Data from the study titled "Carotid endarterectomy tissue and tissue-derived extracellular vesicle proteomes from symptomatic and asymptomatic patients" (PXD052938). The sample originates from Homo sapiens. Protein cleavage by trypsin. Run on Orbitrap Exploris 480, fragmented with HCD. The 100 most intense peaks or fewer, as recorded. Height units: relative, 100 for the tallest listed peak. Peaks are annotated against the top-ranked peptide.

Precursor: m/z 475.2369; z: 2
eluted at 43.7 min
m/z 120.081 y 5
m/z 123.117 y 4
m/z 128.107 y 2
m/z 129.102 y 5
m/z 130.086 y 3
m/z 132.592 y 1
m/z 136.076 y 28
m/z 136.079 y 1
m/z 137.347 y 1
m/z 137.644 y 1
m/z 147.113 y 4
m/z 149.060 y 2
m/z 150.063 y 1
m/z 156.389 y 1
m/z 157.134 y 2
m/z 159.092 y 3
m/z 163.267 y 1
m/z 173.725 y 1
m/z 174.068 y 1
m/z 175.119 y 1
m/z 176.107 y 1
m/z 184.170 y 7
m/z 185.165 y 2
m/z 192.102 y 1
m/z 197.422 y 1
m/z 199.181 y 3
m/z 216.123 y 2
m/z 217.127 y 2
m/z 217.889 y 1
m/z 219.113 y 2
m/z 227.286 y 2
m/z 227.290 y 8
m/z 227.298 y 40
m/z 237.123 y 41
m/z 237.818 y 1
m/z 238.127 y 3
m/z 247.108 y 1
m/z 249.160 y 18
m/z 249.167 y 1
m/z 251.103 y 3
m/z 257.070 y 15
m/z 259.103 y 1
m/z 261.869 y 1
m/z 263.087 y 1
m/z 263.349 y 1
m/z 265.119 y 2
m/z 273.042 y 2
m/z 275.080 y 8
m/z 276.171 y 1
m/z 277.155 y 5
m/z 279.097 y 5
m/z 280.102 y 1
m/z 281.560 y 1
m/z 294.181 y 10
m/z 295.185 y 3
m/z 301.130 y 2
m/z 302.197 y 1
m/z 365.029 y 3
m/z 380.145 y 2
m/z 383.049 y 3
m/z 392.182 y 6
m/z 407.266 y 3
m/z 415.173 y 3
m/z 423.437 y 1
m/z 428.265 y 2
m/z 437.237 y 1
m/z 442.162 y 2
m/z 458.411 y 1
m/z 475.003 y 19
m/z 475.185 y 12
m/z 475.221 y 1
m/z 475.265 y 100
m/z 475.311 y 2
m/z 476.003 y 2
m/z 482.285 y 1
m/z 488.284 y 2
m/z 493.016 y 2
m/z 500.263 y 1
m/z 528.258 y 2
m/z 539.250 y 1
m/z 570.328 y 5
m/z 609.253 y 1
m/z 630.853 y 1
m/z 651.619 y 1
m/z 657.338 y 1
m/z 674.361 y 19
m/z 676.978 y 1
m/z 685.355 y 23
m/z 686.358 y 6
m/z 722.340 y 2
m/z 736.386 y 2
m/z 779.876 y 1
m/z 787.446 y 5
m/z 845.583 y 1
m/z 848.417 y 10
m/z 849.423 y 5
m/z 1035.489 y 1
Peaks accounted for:
a2	237.123
imm. Y	136.076
y5	685.355
y2	294.181
y6	848.417
internal DYL	392.182
y5 M+1	686.358
y2-NH3	277.155
y4	570.328
y1-H2O	129.102
imm. F	120.081
y6 M+1	849.423
y1	147.113
y1-NH3	130.086
a2 M+1	238.127
y2 M+1	295.185
y3	407.266
b2	265.119
internal YDY	442.162
b3	380.145
internal DYLF	539.250
y2-H2O	276.171
b2-H2O	247.108
Ranking:
1. TYDYLFK, probability 99%
Modifications: none; Molecular formula: C47H64N8O13; Monoisotopic mass: 948.4593 Da; Mass error: -0.0 ppm; Share of listed intensity explained: 33%; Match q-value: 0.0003